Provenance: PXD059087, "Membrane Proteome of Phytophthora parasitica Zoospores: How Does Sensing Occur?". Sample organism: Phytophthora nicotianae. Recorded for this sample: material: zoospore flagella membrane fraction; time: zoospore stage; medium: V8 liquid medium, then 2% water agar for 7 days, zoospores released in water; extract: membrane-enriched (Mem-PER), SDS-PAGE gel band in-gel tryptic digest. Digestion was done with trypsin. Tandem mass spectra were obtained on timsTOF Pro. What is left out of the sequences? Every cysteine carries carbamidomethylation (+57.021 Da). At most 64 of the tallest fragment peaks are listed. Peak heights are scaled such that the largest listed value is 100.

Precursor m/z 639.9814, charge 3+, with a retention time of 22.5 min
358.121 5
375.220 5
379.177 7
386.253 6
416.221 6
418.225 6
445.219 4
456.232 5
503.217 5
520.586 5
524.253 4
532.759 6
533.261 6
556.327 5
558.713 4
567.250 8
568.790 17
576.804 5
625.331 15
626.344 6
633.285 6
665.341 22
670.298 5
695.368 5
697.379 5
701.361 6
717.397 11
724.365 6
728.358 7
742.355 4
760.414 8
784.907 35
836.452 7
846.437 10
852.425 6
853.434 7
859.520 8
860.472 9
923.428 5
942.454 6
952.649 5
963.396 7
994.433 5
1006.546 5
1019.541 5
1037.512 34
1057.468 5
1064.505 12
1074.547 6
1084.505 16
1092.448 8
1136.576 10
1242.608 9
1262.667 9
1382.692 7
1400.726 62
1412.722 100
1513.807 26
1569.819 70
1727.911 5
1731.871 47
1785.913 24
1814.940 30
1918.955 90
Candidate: GEYGVYLVSDGTNKPYR (confidence 0.99)
Precursor error: -2.3 ppm
Intensity explained: 31%
Cleavages seen: 8 of 16
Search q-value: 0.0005
Observed mass: 1916.922 Da
Order not fixed by the main ion series: G1-E2, G4-V5, S9-D10, G11-K14, P15-R17
Interpreted peaks: 418.225 is y(7)++; 1037.512 is y(9); 1136.576 is y(10); 568.790 is y(10)++; 625.331 is y(11)++; 1412.722 is y(12); 784.907 is y(14)++; 1731.871 is y(15); 742.355 is b(14)++; 760.414 is y(6)-H2O